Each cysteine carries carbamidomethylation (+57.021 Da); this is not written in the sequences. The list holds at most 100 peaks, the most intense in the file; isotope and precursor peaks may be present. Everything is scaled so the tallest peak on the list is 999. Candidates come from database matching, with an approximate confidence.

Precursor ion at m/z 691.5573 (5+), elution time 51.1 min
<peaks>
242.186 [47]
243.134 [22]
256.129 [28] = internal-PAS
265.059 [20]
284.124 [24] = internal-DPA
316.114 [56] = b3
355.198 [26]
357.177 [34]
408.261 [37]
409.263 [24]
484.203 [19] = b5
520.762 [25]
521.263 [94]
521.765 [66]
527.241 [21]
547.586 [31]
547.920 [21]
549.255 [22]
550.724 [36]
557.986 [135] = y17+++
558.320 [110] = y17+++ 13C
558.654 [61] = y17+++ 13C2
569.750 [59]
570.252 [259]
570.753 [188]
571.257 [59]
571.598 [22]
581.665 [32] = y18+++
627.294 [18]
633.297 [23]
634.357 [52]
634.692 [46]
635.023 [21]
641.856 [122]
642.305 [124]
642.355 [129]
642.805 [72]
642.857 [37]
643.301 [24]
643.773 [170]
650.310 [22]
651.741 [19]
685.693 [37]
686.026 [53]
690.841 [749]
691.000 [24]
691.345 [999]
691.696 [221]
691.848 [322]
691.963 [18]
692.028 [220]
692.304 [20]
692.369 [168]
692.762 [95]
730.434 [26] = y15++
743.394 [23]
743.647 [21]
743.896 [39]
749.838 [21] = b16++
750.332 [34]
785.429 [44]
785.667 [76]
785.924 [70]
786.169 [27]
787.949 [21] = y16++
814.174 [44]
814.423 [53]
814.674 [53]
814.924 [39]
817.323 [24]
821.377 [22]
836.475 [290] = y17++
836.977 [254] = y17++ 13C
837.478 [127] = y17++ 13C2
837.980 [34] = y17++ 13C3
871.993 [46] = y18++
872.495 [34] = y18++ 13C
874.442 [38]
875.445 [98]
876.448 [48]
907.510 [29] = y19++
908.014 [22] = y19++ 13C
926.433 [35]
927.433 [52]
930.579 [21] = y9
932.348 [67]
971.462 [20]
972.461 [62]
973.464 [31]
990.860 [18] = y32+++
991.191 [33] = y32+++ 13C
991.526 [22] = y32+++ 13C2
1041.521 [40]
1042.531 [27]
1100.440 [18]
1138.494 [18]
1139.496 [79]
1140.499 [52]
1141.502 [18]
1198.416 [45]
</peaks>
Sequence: AEDPAPASSSSKDSPAAAAAPDGATATKPKPPPIGPK [90%]
Formula: C149H241N41O53 | Calculated monoisotopic mass: 3452.7423 Da | Measured neutral mass: 3452.750 Da

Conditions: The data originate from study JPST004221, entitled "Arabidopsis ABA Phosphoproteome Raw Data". The sample analysed here came from Arabidopsis thaliana. The sample: strain: Col-0; genotype: wild type; material: shoot; treatment: abscisic acid (ABA); dose: 50 µM; time: 90 min; extract: phosphopeptide enrichment (HAMMOC). The peptides result from digestion with trypsin. Spectra were acquired by HCD fragmentation; the instrument was Q Exactive.